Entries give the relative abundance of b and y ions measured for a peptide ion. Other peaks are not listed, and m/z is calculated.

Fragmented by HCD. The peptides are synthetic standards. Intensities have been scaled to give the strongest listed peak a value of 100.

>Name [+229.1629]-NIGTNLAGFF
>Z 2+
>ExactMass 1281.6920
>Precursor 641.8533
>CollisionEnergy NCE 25
# ProductMz abundance annotation
166.086 17.0 y1
313.155 26.0 y2
370.176 5.0 y3
441.213 5.0 y4
514.319 3.0 b3
615.366 3.0 b4
729.409 29.0 b5
842.493 27.0 b6
913.530 38.0 b7
970.552 100.0 b8
1117.620 5.0 b9

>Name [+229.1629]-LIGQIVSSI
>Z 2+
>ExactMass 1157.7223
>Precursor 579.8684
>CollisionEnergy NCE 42
# ProductMz abundance annotation
132.102 11.0 y1
219.134 16.0 y2
306.166 2.0 y3
343.254 20.0 b1
456.338 18.0 b2
513.360 22.0 b3
641.418 100.0 b4
754.502 28.0 b5
853.571 4.0 b6

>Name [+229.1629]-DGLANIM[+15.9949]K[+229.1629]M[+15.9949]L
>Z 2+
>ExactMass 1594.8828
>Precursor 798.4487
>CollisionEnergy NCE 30
# ProductMz abundance annotation
345.197 100.0 b1
402.219 25.0 b2
515.303 59.0 b3
586.340 52.0 b4
636.395 16.0 y3
659.384 41.0 b8 2+
700.383 49.0 b5
732.901 37.0 b9 2+
783.431 13.0 y4
813.467 42.0 b6
896.515 17.0 y5
960.502 9.0 b7
1010.558 8.0 y6
1081.595 14.0 y7
1251.700 14.0 y9

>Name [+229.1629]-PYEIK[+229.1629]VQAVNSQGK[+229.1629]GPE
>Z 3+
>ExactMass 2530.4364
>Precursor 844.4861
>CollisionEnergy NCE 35
# ProductMz abundance annotation
148.060 4.0 y1
245.113 28.0 y2
302.135 8.0 y3
490.286 19.0 b2
545.339 53.0 b5 2+
594.873 38.0 b6 2+
619.329 56.0 b3
658.903 88.0 b7 2+
659.393 100.0 y4
694.421 72.0 b8 2+
716.414 63.0 y5
732.413 28.0 b4
743.955 35.0 b9 2+
800.977 25.0 b10 2+
900.523 14.0 y13 2+
908.522 6.0 b12 2+
931.505 29.0 y7
937.033 5.0 b13 2+
957.065 6.0 y14 2+
1045.548 43.0 y8
1089.671 12.0 b5
1144.616 17.0 y9
1215.653 11.0 y10
1316.798 5.0 b7
1343.712 7.0 y11
1442.780 5.0 y12

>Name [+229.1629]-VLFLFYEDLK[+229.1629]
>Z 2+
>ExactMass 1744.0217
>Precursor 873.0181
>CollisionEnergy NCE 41
# ProductMz abundance annotation
329.239 100.0 b1
376.276 51.0 y1
442.323 92.0 b2
489.360 76.0 y2
589.391 89.0 b3
604.387 22.0 y3
702.475 37.0 b4
733.429 16.0 y4
849.544 20.0 b5
896.493 20.0 y5
1043.561 19.0 y6
1156.645 9.0 y7
1256.676 10.0 b8
1416.798 6.0 y9

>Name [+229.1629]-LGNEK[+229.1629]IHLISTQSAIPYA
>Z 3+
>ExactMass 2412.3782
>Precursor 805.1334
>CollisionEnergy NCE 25
# ProductMz abundance annotation
253.118 10.0 y2
350.171 100.0 y3
463.255 3.0 y4
557.355 2.0 b6 2+
625.885 2.0 b7 2+
682.427 4.0 b8 2+
738.969 7.0 b9 2+
782.485 1.0 b10 2+
833.009 3.0 b11 2+
897.038 5.0 b12 2+
940.554 3.0 b13 2+
976.073 31.0 b14 2+
1032.615 65.0 b15 2+
1250.762 1.0 b7

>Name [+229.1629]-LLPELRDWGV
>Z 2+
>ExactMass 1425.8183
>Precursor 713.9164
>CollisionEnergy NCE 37
# ProductMz abundance annotation
175.108 5.0 y2
343.254 100.0 b1
456.338 84.0 b2
476.313 9.0 b6 2+
533.827 47.0 b7 2+
626.866 4.0 b8 2+
632.315 4.0 y5
655.377 3.0 b9 2+
682.434 44.0 b4
745.399 53.0 y6
795.518 7.0 b5
874.442 4.0 y7
971.495 65.0 y8
1084.579 30.0 y9

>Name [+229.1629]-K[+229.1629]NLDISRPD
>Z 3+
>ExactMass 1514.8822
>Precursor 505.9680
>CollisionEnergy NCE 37
# ProductMz abundance annotation
231.098 43.0 y2
294.218 9.0 b1 2+
351.239 14.0 b2 2+
387.199 2.0 y3
407.781 7.0 b3 2+
465.295 100.0 b4 2+
474.231 5.0 y4
521.837 14.0 b5 2+
565.353 19.0 b6 2+
587.315 35.0 y5
643.403 1.0 b7 2+
701.471 1.0 b2
702.342 9.0 y6
815.426 3.0 y7
929.469 6.0 y8

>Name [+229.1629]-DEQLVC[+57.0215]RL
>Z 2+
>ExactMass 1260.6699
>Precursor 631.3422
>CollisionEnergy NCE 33
# ProductMz abundance annotation
132.102 4.0 y1
288.203 14.0 y2
345.197 78.0 b1
448.234 17.0 y3
474.240 45.0 b2
547.302 18.0 y4
565.795 90.0 b7 2+
602.298 85.0 b3
660.386 15.0 y5
715.382 100.0 b4
788.445 32.0 y6
814.451 78.0 b5
917.487 45.0 y7
974.481 16.0 b6

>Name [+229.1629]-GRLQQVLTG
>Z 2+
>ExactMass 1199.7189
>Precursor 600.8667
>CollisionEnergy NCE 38
# ProductMz abundance annotation
177.087 30.0 y2
290.171 4.0 y3
342.721 20.0 b4 2+
406.751 69.0 b5 2+
443.293 6.0 b2
456.285 100.0 b6 2+
512.827 86.0 b7 2+
556.377 6.0 b3
563.351 28.0 b8 2+
684.435 5.0 b4
812.494 12.0 b5
911.562 15.0 b6
914.542 1.0 y8
1024.646 7.0 b7

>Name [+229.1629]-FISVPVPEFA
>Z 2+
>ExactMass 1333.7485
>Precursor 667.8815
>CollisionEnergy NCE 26
# ProductMz abundance annotation
237.123 11.0 y2
463.219 43.0 y4
490.323 4.0 b2
577.355 4.0 b3
659.340 6.0 y6
676.423 36.0 b4
773.476 5.0 b5
872.544 100.0 b6
1098.640 15.0 b8

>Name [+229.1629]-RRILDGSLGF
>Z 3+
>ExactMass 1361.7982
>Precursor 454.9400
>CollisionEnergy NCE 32
# ProductMz abundance annotation
166.086 81.0 y1
223.108 37.0 y2
271.690 2.0 b2 2+
384.774 4.0 b4 2+
386.271 2.0 b1
442.287 50.0 b5 2+
470.798 12.0 b6 2+
514.314 73.0 b7 2+
542.372 4.0 b2
570.856 36.0 b8 2+
599.367 100.0 b9 2+
1027.621 1.0 b7

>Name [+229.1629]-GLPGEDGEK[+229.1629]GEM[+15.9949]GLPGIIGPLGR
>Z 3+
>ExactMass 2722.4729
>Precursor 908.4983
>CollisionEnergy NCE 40
# ProductMz abundance annotation
175.119 20.0 y1
232.140 7.0 y2
250.153 2.0 y5 2+
287.192 86.0 b1
345.224 2.0 y3
400.276 100.0 b2
440.274 7.0 y9 2+
442.277 13.0 y4
497.328 3.0 b3
499.299 37.0 y5
554.350 6.0 b4
612.383 23.0 y6
671.374 12.0 b9 2+
683.393 13.0 b5
699.885 9.0 b10 2+
725.467 6.0 y7
764.406 20.0 b11 2+
782.488 10.0 y8
798.419 52.0 b6
855.441 5.0 b7
866.435 7.0 b13 2+
879.541 94.0 y9
922.977 7.0 b14 2+
963.538 2.0 y17 2+
971.503 2.0 b15 2+
984.484 15.0 b8
992.625 8.0 y10
1000.014 4.0 b16 2+
1049.647 35.0 y11
1113.098 1.0 b18 2+
1162.609 2.0 y21 2+